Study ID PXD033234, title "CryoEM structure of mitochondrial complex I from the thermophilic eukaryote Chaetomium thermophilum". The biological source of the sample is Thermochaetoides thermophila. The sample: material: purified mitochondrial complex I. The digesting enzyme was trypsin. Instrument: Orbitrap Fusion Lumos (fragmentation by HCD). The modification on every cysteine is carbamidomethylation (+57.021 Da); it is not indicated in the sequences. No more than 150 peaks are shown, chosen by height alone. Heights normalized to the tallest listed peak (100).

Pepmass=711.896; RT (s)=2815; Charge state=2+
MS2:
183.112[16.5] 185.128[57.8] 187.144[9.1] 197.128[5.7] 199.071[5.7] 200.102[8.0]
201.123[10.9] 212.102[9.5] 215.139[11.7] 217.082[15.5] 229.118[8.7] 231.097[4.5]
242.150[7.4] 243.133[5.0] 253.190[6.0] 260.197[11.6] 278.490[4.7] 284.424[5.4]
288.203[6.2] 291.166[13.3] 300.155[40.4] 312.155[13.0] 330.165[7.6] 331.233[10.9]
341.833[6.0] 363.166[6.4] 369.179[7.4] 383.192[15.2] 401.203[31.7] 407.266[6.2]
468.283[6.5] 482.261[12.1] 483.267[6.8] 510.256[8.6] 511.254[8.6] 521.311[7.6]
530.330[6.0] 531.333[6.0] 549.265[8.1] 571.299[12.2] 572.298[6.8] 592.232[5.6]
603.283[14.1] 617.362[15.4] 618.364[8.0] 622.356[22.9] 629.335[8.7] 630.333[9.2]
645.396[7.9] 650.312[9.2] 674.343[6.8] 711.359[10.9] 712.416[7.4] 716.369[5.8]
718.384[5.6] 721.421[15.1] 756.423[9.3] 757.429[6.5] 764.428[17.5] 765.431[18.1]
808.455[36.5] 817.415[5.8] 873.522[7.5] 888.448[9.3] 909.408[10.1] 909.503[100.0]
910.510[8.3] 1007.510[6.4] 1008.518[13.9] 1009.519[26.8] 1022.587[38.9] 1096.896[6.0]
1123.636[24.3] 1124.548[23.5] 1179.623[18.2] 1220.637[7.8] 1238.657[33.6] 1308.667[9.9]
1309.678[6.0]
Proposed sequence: ALDTLTSVTNFIK, firm
Mods: none; Molecular formula: C64H107N15O21; Monoisotopic mass: 1421.7766 Da; Bonds covered: 10 of 12; Residues whose order the peaks leave open: A1-L2, I12-K13
Fragment ions: 260.197 = y2 | 407.266 = y3 | 521.311 = y4 | 622.356 = y5 | 721.421 = y6 | 808.455 = y7 | 909.503 = y8 | 1022.587 = y9 | 1123.636 = y10 | 1238.657 = y11 | 185.128 = b2 | 300.155 = b3 | 401.203 = b4 | 383.192 = b4-H2O | 183.112 = VT-H2O internal | 187.144 = TL-CO internal | 197.128 = TL-H2O internal | 199.071 = DT-H2O internal | 201.123 = VT internal | 215.139 = TL internal | 217.082 = DT internal | 229.118 = LD internal | 312.155 = LDT-H2O internal | 330.165 = LDT internal | 363.166 = TNF internal | 910.510 = y8 M+1